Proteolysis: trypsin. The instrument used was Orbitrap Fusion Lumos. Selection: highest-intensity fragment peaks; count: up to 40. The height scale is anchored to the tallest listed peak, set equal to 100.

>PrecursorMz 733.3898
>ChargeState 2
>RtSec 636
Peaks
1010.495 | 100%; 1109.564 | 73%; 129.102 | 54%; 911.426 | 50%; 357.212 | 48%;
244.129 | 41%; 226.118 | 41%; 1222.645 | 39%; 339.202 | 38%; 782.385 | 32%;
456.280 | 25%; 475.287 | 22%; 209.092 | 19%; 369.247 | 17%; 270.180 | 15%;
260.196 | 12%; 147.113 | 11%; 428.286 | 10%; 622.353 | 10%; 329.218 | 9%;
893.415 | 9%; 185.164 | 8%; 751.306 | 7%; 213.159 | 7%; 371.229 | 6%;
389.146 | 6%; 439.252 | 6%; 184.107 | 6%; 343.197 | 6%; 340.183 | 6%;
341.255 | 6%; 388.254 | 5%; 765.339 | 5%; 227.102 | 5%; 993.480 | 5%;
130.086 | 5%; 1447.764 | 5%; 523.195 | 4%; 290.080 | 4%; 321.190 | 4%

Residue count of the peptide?
Length: 12 residues.

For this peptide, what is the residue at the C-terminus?
Residue: lysine (K).

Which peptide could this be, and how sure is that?
DKLVVEC[+57.0215]FSQLK (prob. 99%)

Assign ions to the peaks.
y1 = 147.113; y2 = 260.196; y3 = 388.254; y4 = 475.287; y5 = 622.353; y6 = 782.385; y7 = 911.426; y8 = 1010.495; y9 = 1109.564; y10 = 1222.645; b2 = 244.129; b3 = 357.212; b4 = 456.280; y1-H2O = 129.102; y1-NH3 = 130.086; y3-NH3 = 371.229; y7-H2O = 893.415; b2-H2O = 226.118; b2-NH3 = 227.102; b3-H2O = 339.202; b3-NH3 = 340.183; b4-NH3 = 439.252; a3 = 329.218; a4 = 428.286; internal LV-CO = 185.164; internal LV = 213.159; internal EC[+57.0215] = 290.080; internal KLV = 341.255; internal VEC[+57.0215] = 389.146; internal C[+57.0215]FSQ = 523.195

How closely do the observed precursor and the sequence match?
Referenced to the computed m/z of 733.3896, the error is +0.3 ppm.